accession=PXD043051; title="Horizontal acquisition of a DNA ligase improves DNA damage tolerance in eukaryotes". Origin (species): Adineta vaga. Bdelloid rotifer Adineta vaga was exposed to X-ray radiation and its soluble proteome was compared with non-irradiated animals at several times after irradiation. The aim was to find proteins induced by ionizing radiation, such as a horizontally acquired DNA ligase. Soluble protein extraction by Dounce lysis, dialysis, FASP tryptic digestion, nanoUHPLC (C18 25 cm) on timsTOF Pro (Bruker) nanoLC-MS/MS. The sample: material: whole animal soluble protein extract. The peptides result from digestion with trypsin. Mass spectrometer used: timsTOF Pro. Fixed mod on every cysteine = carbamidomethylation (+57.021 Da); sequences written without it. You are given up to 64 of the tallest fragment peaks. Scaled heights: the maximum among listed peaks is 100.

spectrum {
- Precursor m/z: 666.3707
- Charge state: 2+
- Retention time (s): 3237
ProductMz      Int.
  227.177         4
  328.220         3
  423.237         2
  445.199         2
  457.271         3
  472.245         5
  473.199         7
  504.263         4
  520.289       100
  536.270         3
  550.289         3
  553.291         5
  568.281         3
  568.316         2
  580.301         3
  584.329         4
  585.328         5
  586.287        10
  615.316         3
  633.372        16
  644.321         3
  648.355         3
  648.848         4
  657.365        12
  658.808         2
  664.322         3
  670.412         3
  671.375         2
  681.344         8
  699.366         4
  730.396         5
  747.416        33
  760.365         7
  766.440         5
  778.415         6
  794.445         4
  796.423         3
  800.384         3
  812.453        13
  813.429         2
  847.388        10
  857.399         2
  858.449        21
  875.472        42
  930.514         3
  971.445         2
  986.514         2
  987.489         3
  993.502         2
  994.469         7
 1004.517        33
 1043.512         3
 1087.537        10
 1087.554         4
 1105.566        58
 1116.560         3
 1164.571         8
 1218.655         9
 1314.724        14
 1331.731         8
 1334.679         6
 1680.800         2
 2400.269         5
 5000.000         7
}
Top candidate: LLTEQNIPFTR [99%]
Formula: C60H98N16O18
Calculated monoisotopic mass: 1330.7245 Da
Error: +1.8 ppm
Ion assignments: b2 = 227.177 | b3 = 328.220 | y3 = 423.237 | b4 = 457.271 | int. LTEQ = 472.245 | int. TEQN = 473.199 | y4 = 520.289 | y9(2+) = 553.291 | b5 = 585.328 | y5 = 633.372 | p-H2O(2+) = 657.365 | a6 = 671.375 | b6 = 699.366 | y6-NH3 = 730.396 | y6 = 747.416 | b7-H2O = 794.445 | b7 = 812.453 | y7-NH3 = 858.449 | y7 = 875.472 | y8-H2O = 986.514 | y8-NH3 = 987.489 | y8 = 1004.517 | y9-H2O = 1087.554 | y9 = 1105.566 | y10 = 1218.655 | p = 1331.731